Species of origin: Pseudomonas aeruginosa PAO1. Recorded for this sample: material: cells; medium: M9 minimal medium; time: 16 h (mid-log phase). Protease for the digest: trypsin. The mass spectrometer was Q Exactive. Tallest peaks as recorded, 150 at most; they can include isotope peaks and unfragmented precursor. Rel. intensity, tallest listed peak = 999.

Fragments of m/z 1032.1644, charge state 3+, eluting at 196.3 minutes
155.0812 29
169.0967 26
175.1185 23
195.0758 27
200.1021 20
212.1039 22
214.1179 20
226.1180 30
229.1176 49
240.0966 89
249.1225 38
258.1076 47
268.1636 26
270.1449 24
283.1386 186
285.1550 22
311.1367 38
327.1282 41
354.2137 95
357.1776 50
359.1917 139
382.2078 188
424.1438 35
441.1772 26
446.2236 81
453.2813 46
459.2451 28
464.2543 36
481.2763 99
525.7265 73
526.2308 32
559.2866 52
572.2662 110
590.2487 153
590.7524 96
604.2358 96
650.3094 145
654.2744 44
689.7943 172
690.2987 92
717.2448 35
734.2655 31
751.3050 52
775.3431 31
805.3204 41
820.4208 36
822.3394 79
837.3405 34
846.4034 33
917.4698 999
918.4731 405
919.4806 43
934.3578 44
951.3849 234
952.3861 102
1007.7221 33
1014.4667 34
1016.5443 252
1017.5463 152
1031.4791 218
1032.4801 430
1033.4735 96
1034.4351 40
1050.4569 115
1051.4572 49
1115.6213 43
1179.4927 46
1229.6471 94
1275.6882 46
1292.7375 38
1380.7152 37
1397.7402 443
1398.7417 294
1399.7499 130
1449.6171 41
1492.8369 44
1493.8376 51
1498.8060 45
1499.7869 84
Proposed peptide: NPDNYFAEVEQAAFTPANVVPGIGFSPDK (prob. 99%)
Chemical formula: C141H204N34O45; Error: -0.2 ppm; Cleavages seen: 21 of 28; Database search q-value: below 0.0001; Protein's organism: Pseudomonas aeruginosa; Precursor neutral mass: 3093.471 Da
Ion assignments: internal-PG = 155.0812, internal-PA = 169.0967, b2-NH3 = 195.0758, internal-QA = 200.1021, b2 = 212.1039, internal-NV = 214.1179, internal-EV = 229.1176, internal-EQ-H2O = 240.0966, internal-FT = 249.1225, internal-EQ = 258.1076, internal-PGI = 268.1636, internal-TPA = 270.1449, internal-PAN = 283.1386, internal-ANV = 285.1550, internal-YF = 311.1367, b3 = 327.1282, internal-VEQ = 357.1776, y3 = 359.1917, y7++ = 382.2078, b4-NH3 = 424.1438, b4 = 441.1772, y4 = 446.2236, y9++ = 459.2451, internal-PANVV = 481.2763, internal-PGIGFS = 559.2866, b5 = 604.2358, y6 = 650.3094, b6-NH3 = 734.2655, b6 = 751.3050, b7-NH3 = 805.3204, y8 = 820.4208, b7 = 822.3394, y9 = 917.4698, y9 13C = 918.4731, y9 13C2 = 919.4806, b8-NH3 = 934.3578, b8 = 951.3849, b8 13C = 952.3861, y10 = 1016.5443, y10 13C = 1017.5463, b9 = 1050.4569, b9 13C = 1051.4572, y11 = 1115.6213, b10 = 1179.4927, y12 = 1229.6471, y14-NH3 = 1380.7152, y14 = 1397.7402, y14 13C = 1398.7417, y14 13C2 = 1399.7499, b13 = 1449.6171, y15 = 1498.8060